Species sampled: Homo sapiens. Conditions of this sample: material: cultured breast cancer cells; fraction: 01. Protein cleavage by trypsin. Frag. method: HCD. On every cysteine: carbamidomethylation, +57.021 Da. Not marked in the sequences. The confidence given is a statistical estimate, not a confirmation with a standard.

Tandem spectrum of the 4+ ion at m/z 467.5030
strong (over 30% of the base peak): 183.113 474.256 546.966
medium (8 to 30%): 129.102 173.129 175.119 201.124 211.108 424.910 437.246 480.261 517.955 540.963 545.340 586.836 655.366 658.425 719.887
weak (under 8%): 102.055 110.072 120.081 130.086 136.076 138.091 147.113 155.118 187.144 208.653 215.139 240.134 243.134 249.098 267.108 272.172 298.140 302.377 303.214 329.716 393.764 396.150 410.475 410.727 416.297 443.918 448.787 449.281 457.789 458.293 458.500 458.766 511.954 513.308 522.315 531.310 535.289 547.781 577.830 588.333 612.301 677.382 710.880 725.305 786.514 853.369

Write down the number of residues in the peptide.
Residues: 15.

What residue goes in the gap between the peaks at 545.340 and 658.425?
Gap: 113.085 | Match: leucine or isoleucine (L/I) | Residue mass: 113.084

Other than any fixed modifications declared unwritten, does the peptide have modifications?
No, none to report.

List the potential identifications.
EVSLEHEEQKLELKR (prob. 0.99)

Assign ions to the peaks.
[(102.055, "a1"), (110.072, "immonium H"), (175.119, "y1"), (201.124, "a2"), (208.653, "y3(2+)"), (211.108, "b2-H2O"), (215.139, "internal LE-CO"), (243.134, "internal LE"), (249.098, "internal EH-H2O"), (267.108, "internal EH"), (298.140, "b3-H2O"), (303.214, "y2"), (329.716, "y5(2+)"), (393.764, "y6(2+)"), (396.150, "internal EHE"), (410.475, "y13(4+)"), (410.727, "y13(4+) M+1"), (416.297, "y3"), (437.246, "y10(3+)"), (448.787, "y7-H2O(2+)"), (449.281, "y7-NH3(2+)"), (457.789, "y7(2+)"), (480.261, "y11(3+)"), (513.308, "y8-H2O(2+)"), (517.955, "y12(3+)"), (522.315, "y8(2+)"), (545.340, "y4"), (546.966, "y13(3+)"), (577.830, "y9-H2O(2+)"), (586.836, "y9(2+)"), (655.366, "y10(2+)"), (658.425, "y5"), (710.880, "y11-H2O(2+)"), (719.887, "y11(2+)"), (786.514, "y6")]